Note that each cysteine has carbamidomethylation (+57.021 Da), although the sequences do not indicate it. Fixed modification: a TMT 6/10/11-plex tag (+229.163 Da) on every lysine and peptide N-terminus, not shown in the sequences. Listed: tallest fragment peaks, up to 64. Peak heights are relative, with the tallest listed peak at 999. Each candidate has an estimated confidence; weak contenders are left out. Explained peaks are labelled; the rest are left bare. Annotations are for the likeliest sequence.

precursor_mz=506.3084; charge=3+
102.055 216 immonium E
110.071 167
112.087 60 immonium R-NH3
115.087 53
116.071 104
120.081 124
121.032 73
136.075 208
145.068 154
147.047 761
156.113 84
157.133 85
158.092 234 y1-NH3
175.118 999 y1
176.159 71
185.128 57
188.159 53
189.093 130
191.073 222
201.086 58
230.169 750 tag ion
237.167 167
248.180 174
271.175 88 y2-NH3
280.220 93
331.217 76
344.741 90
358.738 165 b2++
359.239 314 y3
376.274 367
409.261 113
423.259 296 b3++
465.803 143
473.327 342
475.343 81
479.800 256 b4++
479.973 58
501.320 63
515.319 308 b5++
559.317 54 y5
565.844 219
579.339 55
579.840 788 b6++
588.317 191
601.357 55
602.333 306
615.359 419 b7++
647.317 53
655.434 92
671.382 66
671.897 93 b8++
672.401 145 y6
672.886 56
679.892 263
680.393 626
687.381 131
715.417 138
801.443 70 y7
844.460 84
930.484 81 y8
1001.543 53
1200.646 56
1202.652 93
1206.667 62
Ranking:
1) KEELAEALR | 0.99
Calculated monoisotopic mass: 1515.9026 Da
Explained intensity: 44%
Cleavages seen: 8 of 8
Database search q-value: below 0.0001
Measured neutral mass: 1515.903 Da
Order taken from the database: none

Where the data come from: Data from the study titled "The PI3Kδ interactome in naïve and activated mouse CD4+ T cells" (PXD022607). The sample originates from Mus musculus. Proteolysis: trypsin. The instrument in this experiment was Q Exactive Plus; ions were fragmented by HCD.